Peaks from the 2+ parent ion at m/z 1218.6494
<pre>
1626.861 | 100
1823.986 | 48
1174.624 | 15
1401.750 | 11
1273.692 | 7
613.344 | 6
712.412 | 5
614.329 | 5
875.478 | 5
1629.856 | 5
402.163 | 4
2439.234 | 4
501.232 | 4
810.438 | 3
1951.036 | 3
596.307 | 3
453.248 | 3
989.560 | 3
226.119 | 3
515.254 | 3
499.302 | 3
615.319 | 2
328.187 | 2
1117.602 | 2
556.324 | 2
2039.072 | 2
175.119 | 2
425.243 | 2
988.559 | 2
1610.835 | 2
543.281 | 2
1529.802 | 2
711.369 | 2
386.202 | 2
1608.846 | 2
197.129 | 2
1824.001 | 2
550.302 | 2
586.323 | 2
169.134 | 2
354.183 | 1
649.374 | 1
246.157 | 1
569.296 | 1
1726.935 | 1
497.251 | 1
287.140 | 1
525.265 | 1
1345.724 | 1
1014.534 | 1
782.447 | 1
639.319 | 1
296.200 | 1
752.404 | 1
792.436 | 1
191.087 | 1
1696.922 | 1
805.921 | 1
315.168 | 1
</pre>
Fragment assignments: 175.119 is y1 +R; 246.157 is y2 +A; 499.302 is y5 +PGV; 556.324 is y6 +G; 613.344 is y7 +G; 712.412 is y8 +V; 875.478 is y9 +Y; 988.559 is y10 +L; 1117.602 is y11 +E; 1174.624 is y12 +G; 1273.692 is y13 +V; 1401.750 is y15 +GA; 1529.802 is y16 +Q; 1626.861 is y17 +P; 1951.036 is y21; 328.187 is b3 +VLD; 543.281 is b6 +ASG; 711.369 is b8 +AP; 810.438 is b9 +V; 1608.846 is y17-H2O; 525.265 is b6-H2O; 596.307 is b7-H2O; 782.447 is a9; 169.134 is internal-PV-CO; 197.129 is internal-PV; 226.119 is internal-PQ; 453.248 is internal-PQGAV; 550.302 is internal-PVPQGA
Candidates:
1. VLDASGAPVPQGAVGELYVGGPGVAR (prob. 99%)
Elemental formula: C108H174N30O34
Error: +1.4 ppm
Intensity explained: 64%
From protein: Linear gramicidin synthase subunit B (lgrB1, A0ABY3YSQ8)
Residues: 1775-1800
Taxon: Streptomyces rimosus
Precursor neutral mass: 2435.284 Da

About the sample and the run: The sample derives from Streptomyces rimosus subsp. rimosus. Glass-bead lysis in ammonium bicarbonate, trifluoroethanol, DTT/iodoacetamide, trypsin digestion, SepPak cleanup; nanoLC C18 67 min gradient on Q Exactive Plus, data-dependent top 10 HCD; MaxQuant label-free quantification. The sample was digested using trypsin. Processing: isotope clusters collapsed and converted to charge 1; other peaks left as measured.